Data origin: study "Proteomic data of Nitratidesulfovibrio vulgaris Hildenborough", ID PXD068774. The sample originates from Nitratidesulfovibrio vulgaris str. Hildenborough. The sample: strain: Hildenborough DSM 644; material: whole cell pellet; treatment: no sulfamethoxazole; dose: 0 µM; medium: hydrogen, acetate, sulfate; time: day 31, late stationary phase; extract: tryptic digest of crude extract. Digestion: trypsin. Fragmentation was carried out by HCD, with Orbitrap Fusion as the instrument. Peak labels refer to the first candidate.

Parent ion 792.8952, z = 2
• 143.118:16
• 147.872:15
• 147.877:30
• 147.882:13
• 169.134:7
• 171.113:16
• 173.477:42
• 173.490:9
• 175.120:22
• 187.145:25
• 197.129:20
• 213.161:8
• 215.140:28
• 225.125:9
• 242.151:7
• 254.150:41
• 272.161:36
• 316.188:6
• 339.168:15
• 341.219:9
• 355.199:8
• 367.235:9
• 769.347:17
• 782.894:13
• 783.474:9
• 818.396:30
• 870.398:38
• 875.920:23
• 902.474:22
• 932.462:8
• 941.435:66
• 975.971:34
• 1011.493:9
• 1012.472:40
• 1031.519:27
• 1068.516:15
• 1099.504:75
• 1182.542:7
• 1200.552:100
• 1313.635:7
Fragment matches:
m/z 175.120: y1
m/z 769.347: y5
m/z 870.398: y6
m/z 941.435: y7
m/z 1012.472: y8
m/z 1099.504: y9
m/z 1200.552: y10
m/z 1313.635: y11
m/z 171.113: b2
m/z 272.161: b3
m/z 1182.542: y10-H2O
m/z 254.150: b3-H2O
m/z 367.235: b4-H2O
m/z 143.118: a2
m/z 187.145: internal IT-CO
m/z 197.129: internal IT-H2O
m/z 215.140: internal IT
m/z 316.188: internal TIT
Match: GITITSAATTC[Carbamidomethyl]FWR - very strong
Molecular formula: C70H109N19O21S
Calculated mass: 1583.7766 Da
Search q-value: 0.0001
Neutral mass: 1583.776 Da
Order taken from the database: G1-I2, T10-W13